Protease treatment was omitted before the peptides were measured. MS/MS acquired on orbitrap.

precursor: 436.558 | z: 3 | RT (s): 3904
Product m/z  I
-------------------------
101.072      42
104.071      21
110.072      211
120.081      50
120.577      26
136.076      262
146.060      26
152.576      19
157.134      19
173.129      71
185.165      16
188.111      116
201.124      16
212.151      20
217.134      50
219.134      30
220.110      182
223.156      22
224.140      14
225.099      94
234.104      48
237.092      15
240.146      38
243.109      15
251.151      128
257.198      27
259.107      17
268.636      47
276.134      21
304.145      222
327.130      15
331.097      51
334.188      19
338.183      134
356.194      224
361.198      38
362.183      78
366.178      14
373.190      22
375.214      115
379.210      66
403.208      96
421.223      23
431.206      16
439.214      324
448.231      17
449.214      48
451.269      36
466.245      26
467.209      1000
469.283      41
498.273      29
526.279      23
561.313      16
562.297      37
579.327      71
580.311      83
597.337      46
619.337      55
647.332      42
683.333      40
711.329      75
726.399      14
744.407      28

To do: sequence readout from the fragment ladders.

Neutral mass 1306.652 Da (precursor m/z 436.558, 3+).

y ladder, starting at 19.018 for water plus a proton, read from the C-terminus:
y2 219.134: +200.116 = a gap consistent with L/I + S, or T + V
y3 356.194: +137.060 = H
y4 469.283: +113.089 = L/I
y5 597.337: +128.054 = Q
y6 744.407: +147.070 = F
Remainder from the last y ion to MH+: 563.25 = an unresolved gap

b series, N-terminal end first, starting from the mass of a proton (1.007):
b2 304.145: +303.138 = a gap consistent with M(+15.99) + R
b3 467.209: +163.064 = Y
b5 711.329: +244.120 = a gap consistent with F + P, or L/I + M

b 467.209 plus y 744.407 differs from the neutral mass plus two protons by 97.05 = P

So far the sequence reads (303.138 Da)YPFQLH(200.116 Da), with masses in place of the unread parts. L stands for leucine or isoleucine, which have the same mass.

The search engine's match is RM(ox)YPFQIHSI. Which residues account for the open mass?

The gap of 303.138 is RM(ox), calculated 303.137.
The gap of 200.116 is SI, calculated 200.116.
Calculated mass 1306.649 Da; observed 1306.652 Da.

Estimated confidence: high
Matched peaks: 101.072 [imm. Q]; 110.072 [imm. H]; 120.081 [imm. F]; 136.076 [imm. Y]; 152.576 [b2 2+]; 201.124 [y2-H2O]; 219.134 [y2]; 223.156 [internal-IH-CO]; 225.099 [internal-HS]; 240.146 [b2-CH4SO]; 251.151 [internal-IH]; 276.134 [internal-FQ]; 304.145 [b2]; 338.183 [y3-H2O]; 356.194 [y3]; 373.190 [internal-PFQ]; 379.210 [internal-QIH]; 403.208 [b3-CH4SO]; 439.214 [a3]; 451.269 [y4-H2O]; 466.245 [internal-QIHS]; 467.209 [b3]; 469.283 [y4]; 526.279 [internal-FQIH]; 579.327 [y5-H2O]; 580.311 [y5-NH3]; 597.337 [y5]; 647.332 [b5-CH4SO]; 683.333 [a5]; 711.329 [b5]; 726.399 [y6-H2O]; 744.407 [y6]